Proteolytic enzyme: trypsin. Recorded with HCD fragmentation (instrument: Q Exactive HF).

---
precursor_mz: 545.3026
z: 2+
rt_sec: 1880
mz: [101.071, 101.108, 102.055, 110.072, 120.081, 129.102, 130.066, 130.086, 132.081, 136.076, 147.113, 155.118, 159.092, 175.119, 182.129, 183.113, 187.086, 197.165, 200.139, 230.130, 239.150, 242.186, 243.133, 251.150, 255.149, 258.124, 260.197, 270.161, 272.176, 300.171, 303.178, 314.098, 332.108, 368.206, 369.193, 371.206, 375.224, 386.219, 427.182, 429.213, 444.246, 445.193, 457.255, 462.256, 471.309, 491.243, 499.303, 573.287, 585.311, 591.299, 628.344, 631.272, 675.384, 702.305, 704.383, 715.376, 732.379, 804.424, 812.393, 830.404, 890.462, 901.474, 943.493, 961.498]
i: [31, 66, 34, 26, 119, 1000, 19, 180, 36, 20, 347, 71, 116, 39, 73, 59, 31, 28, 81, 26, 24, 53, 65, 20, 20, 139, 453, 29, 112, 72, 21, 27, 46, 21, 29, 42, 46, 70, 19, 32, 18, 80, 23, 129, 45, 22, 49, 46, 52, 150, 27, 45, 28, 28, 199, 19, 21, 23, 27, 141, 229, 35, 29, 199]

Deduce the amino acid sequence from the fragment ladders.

The precursor at m/z 545.3026 with charge 2+ has a neutral mass of 1088.591 Da.

Take water plus a proton (19.018) as the start and read the y series from the C-terminus:
y1 147.113: +128.095 = K
y2 260.197: +113.084 = L/I
y3 375.224: +115.027 = D
y4 462.256: +87.032 = S
y5 591.299: +129.043 = E
y6 704.383: +113.084 = L/I
y7 890.462: +186.079 = W
y8 961.498: +71.036 = A
The last y ion falls 128.10 short of MH+, which corresponds to K

Series: b; read from: N-terminus; start: a proton (1.007):
b2 200.139: +199.132 = a gap that fits A + K (order open)
b3 386.219: +186.080 = W
b4 499.303: +113.084 = L/I
b5 628.344: +129.041 = E
b6 715.376: +87.032 = S
b7 830.404: +115.028 = D
b8 943.493: +113.089 = L/I
Last b -> MH+ - H2O (whole peptide): 128.09 = K

Record: peptide KAWIESDLK, matched; mass 1088.587 Da, calculated. These steps cannot tell L from I.

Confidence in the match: high, 99%
Fragment annotation:
101.108	a1
102.055	immonium E
129.102	y1-H2O
130.086	y1-NH3
147.113	y1
159.092	immonium W
182.129	b2-H2O
183.113	b2-NH3
200.139	b2
230.130	int. AW-CO
242.186	y2-H2O
243.133	int. IE
258.124	int. AW
260.197	y2
272.176	int. WI-CO
300.171	int. WI
314.098	int. ESD-H2O
332.108	int. ESD
368.206	b3-H2O
369.193	b3-NH3
371.206	int. AWI
375.224	y3
386.219	b3
429.213	int. WIE
444.246	y4-H2O
445.193	int. IESD
462.256	y4
471.309	a4
499.303	b4
573.287	y5-H2O
591.299	y5
628.344	b5
704.383	y6
715.376	b6
812.393	b7-H2O
830.404	b7
890.462	y7
943.493	b8
961.498	y8